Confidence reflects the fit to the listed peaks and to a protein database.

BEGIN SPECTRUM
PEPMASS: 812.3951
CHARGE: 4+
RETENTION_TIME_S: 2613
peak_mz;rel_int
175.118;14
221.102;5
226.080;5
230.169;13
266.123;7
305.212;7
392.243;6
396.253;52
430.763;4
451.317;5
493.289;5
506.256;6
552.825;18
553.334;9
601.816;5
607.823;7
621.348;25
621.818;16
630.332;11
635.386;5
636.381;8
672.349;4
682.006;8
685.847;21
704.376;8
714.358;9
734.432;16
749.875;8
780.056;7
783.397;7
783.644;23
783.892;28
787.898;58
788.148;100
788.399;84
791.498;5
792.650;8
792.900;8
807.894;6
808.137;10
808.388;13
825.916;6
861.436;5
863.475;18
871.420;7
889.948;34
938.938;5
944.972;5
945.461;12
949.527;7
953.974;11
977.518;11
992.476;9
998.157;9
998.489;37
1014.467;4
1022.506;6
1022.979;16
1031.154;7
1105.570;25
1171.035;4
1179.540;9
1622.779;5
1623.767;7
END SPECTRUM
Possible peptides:
1) [+304.2071]-STQIENQHQGAQDTSDLMS[+79.9663]PSK[+304.2071]R	secure, 99%
Modifications: a TMTpro tag on the N-terminus, phosphorylation on S19 and a TMTpro tag on K22 | Calculated monoisotopic mass: 3245.5633 Da | Error: -3.7 ppm | Share of listed intensity explained: 72% | Bond coverage: 15 of 22 | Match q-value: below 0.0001 | From protein: Integrator complex subunit 10 (INTS10, Q9NVR2) | Position in protein: 213-235 | Measured neutral mass: 3245.551 Da
Matched peaks: 175.118 [y1]; 266.123 [internal QH]; 305.212 [cleaved tag]; 392.243 [b1]; 396.253 [y4^2]; 430.763 [y5-H3PO4^2]; 493.289 [b2]; 552.825 [y7-H3PO4^2]; 601.816 [y7^2]; 621.348 [b3]; 621.818 [b8^2]; 685.847 [b9^2]; 704.376 [y10-H3PO4^2]; 714.358 [b10^2]; 734.432 [b4]; 749.875 [b11^2]; 787.898 [precursor-H3PO4^4]; 788.148 [precursor-H3PO4^4+i]; 788.399 [precursor-H3PO4^4+2i]; 791.498 [y4]; 807.894 [precursor-H2O^4]; 808.137 [precursor-NH3^4]; 808.388 [precursor-NH3^4+i]; 825.916 [y12-H3PO4^2]; 861.436 [y13-H3PO4^2]; 863.475 [b5]; 871.420 [b13^2]; 889.948 [y14-H3PO4^2]; 938.938 [y14^2]; 953.974 [y15-H3PO4^2]; 977.518 [b6]; 1014.467 [b16-NH3^2]; 1022.506 [y16-H3PO4^2]; 1022.979 [b16^2]; 1105.570 [b7]; 1179.540 [b19-H3PO4^2]; 1623.767 [precursor^2]

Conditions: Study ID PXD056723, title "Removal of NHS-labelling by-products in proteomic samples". Species listed for the study: Homo sapiens and Bos taurus. The sample: strain: Expi293; material: cell line tryptic peptides; treatment: pooled quench conditions; extract: phosphopeptide enriched (Zr IMAC); pooled channels: Tris, hydroxylamine, methylamine quench. Digested with trypsin. Mass spectrometer Orbitrap Ascend, fragmentation HCD.